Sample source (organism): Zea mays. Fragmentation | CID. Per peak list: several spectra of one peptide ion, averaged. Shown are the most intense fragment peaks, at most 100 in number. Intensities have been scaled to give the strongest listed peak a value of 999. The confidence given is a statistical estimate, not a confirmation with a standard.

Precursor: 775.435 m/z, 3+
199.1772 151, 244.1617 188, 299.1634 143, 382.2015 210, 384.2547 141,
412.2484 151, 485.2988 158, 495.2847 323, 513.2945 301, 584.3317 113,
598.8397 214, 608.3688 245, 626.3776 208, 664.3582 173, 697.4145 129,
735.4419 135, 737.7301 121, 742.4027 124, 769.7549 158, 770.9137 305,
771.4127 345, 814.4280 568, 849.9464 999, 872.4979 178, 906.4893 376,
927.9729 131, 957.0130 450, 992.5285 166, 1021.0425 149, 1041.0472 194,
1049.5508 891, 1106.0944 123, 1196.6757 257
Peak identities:
244.16,y2
735.44,y6
872.50,y7
1196.68,y10
598.84,y10++
664.36,y11++
742.40,y13++
770.91,y14++
814.43,y15++
849.95,y16++
906.49,y17++
957.01,y18++
992.53,y19++
1021.04,y20++
1049.55,y21++
1106.09,y22++
737.73,y22+++
412.25,b5
513.29,b6
626.38,b7
697.41,b8
927.97,b19++
1041.05,b21++
495.28,b6-H2O
608.37,b7-H2O
199.18,a2
384.25,a5
485.30,a6
769.75,prec-NH3+++
299.16,int LGGA
771.41,y14++ M+1
Sequence: LLGGATIASGGVMPNIHQHLLPK (near certain, 99%)
Chemical formula: C104H174N30O28S
Theoretical neutral mass: 2323.2835 Da
Bonds covered: 16 of 22